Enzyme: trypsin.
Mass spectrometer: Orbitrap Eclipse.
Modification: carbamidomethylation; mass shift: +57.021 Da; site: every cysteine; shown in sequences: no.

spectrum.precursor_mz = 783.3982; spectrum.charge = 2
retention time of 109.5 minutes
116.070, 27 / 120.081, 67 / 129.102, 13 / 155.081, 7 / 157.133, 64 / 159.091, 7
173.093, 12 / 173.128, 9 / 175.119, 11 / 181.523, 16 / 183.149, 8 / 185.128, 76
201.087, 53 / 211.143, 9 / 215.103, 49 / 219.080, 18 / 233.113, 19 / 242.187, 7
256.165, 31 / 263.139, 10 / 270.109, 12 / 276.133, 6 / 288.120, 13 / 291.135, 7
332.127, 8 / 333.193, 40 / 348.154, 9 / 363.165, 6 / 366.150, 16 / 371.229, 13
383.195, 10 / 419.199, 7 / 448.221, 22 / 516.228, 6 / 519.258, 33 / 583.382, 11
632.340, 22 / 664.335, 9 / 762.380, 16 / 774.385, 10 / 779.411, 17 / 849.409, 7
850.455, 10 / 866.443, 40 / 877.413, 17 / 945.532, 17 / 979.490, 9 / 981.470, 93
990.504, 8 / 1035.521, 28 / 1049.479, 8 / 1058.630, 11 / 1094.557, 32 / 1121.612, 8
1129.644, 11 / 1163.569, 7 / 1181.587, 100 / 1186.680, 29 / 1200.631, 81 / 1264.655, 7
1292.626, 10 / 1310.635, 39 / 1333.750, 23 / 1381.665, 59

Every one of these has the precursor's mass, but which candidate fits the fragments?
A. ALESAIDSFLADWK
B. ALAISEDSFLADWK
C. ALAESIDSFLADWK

C
Ion types: b and y; matched: 10 for A, 11 for B and 13 for C.

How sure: very strong
Assigned peaks: 333.193: y2; 448.221: y3; 519.258: y4; 632.340: y5; 779.411: y6; 866.443: y7; 981.470: y8; 1094.557: y9; 1181.587: y10; 1310.635: y11; 1381.665: y12; 185.128: b2; 256.165: b3; 129.102: y1-H2O; 762.380: y6-NH3; 849.409: y7-NH3; 1163.569: y10-H2O; 1292.626: y11-H2O; 157.133: a2; 173.093: int AE-CO; 201.087: int AE; 270.109: int AES-H2O; 288.120: int AES; 120.081: F immonium; 159.091: W immonium